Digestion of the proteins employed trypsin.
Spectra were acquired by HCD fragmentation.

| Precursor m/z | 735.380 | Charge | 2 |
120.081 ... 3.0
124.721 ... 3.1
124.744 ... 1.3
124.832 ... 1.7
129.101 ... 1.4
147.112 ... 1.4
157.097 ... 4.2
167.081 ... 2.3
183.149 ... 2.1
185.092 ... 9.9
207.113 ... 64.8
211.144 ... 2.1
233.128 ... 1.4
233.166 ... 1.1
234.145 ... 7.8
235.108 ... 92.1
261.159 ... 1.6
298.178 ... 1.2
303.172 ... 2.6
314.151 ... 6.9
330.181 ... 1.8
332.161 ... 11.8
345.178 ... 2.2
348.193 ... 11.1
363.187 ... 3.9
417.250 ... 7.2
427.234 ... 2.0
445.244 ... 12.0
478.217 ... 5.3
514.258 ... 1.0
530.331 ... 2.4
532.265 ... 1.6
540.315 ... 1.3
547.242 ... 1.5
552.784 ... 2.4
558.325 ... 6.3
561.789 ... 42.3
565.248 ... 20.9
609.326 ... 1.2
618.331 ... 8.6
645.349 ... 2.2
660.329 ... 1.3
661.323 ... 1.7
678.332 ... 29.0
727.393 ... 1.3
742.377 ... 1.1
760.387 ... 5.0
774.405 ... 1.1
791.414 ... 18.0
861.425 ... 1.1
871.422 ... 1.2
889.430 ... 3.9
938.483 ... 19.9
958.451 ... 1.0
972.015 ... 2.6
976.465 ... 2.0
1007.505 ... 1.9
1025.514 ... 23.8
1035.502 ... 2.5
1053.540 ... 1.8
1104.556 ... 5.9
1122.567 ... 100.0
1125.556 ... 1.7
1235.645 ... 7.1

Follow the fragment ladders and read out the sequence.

The precursor ion (m/z 735.380, charge 2+) has a neutral mass of 1468.745 Da.

Start at 19.018 (water plus a proton) and follow the y series from the C-terminus:
y1 147.112: +128.094 = K
y2 234.145: +87.033 = S
y3 363.187: +129.042 = E
y4 478.217: +115.030 = D
y5 565.248: +87.031 = S
y6 678.332: +113.084 = L/I
y7 791.414: +113.082 = L/I
y8 938.483: +147.069 = F
y9 1025.514: +87.031 = S
y10 1122.567: +97.053 = P
y11 1235.645: +113.078 = L/I
The last y ion falls 234.11 short of MH+, which corresponds to a gap, perhaps A + Y, or F + S, or H + P

b series, read from the N-terminus, starting from a proton (1.007):
b2 235.108: +234.101 = a gap, perhaps A + Y, or F + S, or H + P
b3 348.193: +113.085 = L/I
b4 445.244: +97.051 = P

Together the steps give <234.101>LPSFLLSDESK, with each open stretch written as its mass. Leu and Ile weigh the same, so both are written L.

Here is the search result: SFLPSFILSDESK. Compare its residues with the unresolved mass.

- SF: calculated 234.100, observed 234.101
Its calculated mass is 1468.745 Da, and the precursor gives 1468.745.

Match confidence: firm
Fragment matches:
immonium F	120.081
y1-18	129.101
y1	147.112
internal PS-28	157.097
internal PS-18	167.081
internal LP-28	183.149
internal PS	185.092
a2	207.113
internal LP	211.144
internal FL-28	233.166
y2	234.145
b2	235.108
internal FL	261.159
internal LPS	298.178
internal PSF-18	314.151
b3-18	330.181
internal PSF	332.161
y3-18	345.178
b3	348.193
y3	363.187
a4	417.250
b4-18	427.234
b4	445.244
y4	478.217
b5-18	514.258
y5-18	547.242
y10-18^2	552.784
internal PSFIL	558.325
y10^2	561.789
y5	565.248
y11-18^2	609.326
y11^2	618.331
y6	678.332
y7	791.414
y8	938.483
y9-18	1007.505
y9	1025.514
y10-18	1104.556
y10	1122.567
y11	1235.645